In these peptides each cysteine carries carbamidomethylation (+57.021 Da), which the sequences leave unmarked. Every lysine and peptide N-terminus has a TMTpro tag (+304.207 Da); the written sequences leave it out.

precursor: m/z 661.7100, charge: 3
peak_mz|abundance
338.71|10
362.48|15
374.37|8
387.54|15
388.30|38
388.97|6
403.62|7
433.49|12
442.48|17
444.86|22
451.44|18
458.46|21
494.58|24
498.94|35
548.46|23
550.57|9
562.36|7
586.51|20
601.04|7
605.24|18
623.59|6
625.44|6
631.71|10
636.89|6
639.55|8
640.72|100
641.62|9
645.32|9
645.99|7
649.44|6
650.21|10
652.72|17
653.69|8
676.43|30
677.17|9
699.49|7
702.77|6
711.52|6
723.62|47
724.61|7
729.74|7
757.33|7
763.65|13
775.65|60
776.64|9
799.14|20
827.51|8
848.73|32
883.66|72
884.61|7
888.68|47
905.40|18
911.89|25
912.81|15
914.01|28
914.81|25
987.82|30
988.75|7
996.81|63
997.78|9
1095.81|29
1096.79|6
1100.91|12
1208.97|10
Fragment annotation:
- 362.48: y6^2+
- 387.54: y3
- 433.49: b1
- 442.48: y7^2+
- 458.46: y4
- 494.58: b6^2+
- 498.94: y8^2+
- 548.46: y9^2+
- 562.36: b2
- 586.51: y5
- 605.24: y10^2+
- 676.43: b3
- 699.49: b9^2+
- 711.52: y12^2+
- 723.62: y6
- 724.61: y6 isotope
- 763.65: b10^2+
- 775.65: b4
- 776.64: b4 isotope
- 799.14: b11^2+
- 848.73: b12^2+
- 883.66: y7
- 884.61: y7 isotope
- 888.68: b5
- 905.40: b13^2+
- 987.82: b6
- 988.75: b6 isotope
- 996.81: y8
- 997.78: y8 isotope
- 1095.81: y9
- 1096.79: y9 isotope
- 1100.91: b7
- 1208.97: y10
Putative peptide: QENVLVICHQAVLR (99%)
Modifications: only the fixed ones | Monoisotopic mass: 1982.1056 Da | Precursor error: +1.3 ppm | Bonds covered: 13 of 13 | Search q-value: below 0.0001 | Precursor neutral mass: 1982.108 Da | Residues whose order the peaks leave open: none

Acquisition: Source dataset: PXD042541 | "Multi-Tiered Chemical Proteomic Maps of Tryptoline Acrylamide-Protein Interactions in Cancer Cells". Taxonomy: Homo sapiens. Sample details: strain: Ramos; material: cells. Proteins were cut into peptides with trypsin. Tandem mass spectra were obtained by CID. MS2 resolution: low (0.5 m/z tolerance).